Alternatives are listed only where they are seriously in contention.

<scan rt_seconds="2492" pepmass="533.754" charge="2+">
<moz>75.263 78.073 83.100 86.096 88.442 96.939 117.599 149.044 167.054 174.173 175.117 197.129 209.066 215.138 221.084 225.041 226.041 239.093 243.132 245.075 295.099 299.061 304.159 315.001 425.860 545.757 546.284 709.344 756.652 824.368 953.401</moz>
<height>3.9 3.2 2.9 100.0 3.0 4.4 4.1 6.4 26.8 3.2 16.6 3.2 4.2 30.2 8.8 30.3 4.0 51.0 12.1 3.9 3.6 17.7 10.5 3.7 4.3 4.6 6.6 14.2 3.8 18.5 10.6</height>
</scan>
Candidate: IEDYLEER
Confidence in the match: very high, 99%
PTMs: none
Share of listed intensity explained: 51%
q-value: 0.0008
Source protein: Putative Response regulator, CheY-like (NITMOv2_2130, A0A0K2GD68)
Protein's organism: Nitrospira moscoviensis
Precursor neutral mass: 1065.493 Da
Order not fixed by the main ion series: I1-E2, L5-E6
Fragment matches:
86.096: immonium L/I
175.117: y(1)
215.138: a(2)
243.132: b(2)
245.075: int ED
304.159: y(2)
546.284: y(4)
709.344: y(5)
824.368: y(6)

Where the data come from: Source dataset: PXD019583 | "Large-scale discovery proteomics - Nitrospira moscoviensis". This sample is of Nitrospira moscoviensis origin. Sample details: run type: fraction series; strain: M-1; genome: NZ_CP011801.1; material: cells; medium: NOB mineral salts medium with nitrite; setting: membrane bioreactor, steady state; extract: soluble protein fraction, high pH reversed-phase fractionated; fraction: high pH fraction 1. Proteins were digested with trypsin. These spectra were measured on Q Exactive.